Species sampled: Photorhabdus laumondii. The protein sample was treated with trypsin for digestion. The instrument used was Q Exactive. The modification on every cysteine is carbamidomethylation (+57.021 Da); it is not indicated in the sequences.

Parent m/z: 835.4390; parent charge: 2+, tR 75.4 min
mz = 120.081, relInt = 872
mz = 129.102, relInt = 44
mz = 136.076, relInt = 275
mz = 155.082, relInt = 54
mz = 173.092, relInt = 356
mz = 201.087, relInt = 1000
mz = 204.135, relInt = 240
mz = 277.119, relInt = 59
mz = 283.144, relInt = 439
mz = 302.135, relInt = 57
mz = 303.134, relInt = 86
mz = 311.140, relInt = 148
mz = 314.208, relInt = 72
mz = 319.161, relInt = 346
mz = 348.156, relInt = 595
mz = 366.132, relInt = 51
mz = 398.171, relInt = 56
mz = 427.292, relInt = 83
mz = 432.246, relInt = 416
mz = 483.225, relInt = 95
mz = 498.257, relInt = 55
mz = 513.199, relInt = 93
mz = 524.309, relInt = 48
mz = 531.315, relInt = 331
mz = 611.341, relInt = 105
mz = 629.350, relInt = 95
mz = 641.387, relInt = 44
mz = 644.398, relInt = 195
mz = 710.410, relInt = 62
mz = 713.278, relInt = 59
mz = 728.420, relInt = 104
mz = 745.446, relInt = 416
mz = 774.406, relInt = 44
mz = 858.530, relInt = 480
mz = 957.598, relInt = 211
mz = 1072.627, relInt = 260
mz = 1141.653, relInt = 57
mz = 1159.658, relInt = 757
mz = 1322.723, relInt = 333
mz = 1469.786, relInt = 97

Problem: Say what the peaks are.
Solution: y_2 +GK = 204.14, y_3 +D = 319.16, y_4 +I = 432.25, y_5 +V = 531.32, y_6 +L = 644.40, y_7 +T = 745.45, y_8 +L = 858.53, y_9 +V = 957.60, y_10 +D = 1072.63, y_11 +S = 1159.66, y_12 +Y = 1322.72, y_13 +F = 1469.79, b_2 +AE = 201.09, b_3 +F = 348.16, b_6 +YSD = 713.28, y_1-H2O = 129.10, y_3-NH3 = 302.14, y_7-NH3 = 728.42, y_11-H2O = 1141.65, a_2 = 173.09, internal EF = 277.12, internal FY-CO = 283.14, internal FY = 311.14, internal VLT = 314.21, internal YSD = 366.13, internal FYS = 398.17, internal VLTL = 427.29, internal FYSD = 513.20, F immonium = 120.08, Y immonium = 136.08

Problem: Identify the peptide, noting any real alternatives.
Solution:
1. AEFYSDVLTLVIDGK (prob. 99%)

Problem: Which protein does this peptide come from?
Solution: Large ribosomal subunit protein bL25 (rplY, Q7N352), residues 54 to 68.

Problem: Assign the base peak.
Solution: m/z 201.087: b_2, the first 2 residues (AE), charge 1+.